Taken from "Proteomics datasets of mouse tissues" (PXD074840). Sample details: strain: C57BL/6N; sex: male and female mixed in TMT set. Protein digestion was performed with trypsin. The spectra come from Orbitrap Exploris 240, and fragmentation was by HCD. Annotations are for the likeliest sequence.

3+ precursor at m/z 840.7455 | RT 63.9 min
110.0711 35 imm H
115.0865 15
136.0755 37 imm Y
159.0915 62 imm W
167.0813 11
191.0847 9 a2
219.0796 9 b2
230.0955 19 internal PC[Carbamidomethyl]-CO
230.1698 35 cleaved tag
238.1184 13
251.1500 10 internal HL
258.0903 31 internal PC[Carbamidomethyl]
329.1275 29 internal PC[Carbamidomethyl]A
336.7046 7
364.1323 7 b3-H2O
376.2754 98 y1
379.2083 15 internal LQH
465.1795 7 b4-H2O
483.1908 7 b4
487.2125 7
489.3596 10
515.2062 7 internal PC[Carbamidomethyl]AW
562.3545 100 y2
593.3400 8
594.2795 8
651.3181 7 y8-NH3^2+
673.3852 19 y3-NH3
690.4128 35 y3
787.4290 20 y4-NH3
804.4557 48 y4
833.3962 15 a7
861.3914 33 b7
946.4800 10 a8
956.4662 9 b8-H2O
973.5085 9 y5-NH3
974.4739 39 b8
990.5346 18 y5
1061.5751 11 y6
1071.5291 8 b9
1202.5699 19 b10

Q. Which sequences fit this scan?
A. MSYTLQHLPMPC[Carbamidomethyl]AWNQWK[TMT6plex]
Probability correct: 0.99